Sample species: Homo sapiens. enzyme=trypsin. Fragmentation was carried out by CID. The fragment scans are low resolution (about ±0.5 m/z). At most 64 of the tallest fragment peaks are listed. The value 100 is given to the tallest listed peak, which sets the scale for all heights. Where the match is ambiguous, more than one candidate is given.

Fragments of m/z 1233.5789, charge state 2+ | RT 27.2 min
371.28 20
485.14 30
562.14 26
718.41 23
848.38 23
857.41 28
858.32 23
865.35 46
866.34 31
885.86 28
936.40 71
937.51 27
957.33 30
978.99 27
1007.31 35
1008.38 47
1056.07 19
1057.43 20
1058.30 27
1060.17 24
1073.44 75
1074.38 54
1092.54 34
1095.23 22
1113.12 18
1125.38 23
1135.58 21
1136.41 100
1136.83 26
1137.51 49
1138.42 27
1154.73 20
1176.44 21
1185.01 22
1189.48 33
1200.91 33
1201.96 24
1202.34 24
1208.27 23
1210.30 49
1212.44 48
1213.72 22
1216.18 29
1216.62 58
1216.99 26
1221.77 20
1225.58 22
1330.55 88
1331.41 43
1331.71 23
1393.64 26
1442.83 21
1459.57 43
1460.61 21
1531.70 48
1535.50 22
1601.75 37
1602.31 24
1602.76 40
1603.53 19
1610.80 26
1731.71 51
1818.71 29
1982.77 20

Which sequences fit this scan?
(+304.21)-EQSSEAAETGVSENEENPVR (confident)

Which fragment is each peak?
371.28 (y3), 485.14 (y4), 562.14 (b2), 718.41 (b4-18), 848.38 (b5-17), 857.41 (y7), 865.35 (b5), 866.34 (b5 isotope), 936.40 (b6), 937.51 (b6 isotope), 1007.31 (b7), 1073.44 (y9), 1074.38 (y9 isotope), 1136.41 (b8), 1212.44 (y11-17), 1330.55 (y12), 1331.41 (y12 isotope), 1393.64 (b11), 1459.57 (y13), 1460.61 (y13 isotope), 1601.75 (y15)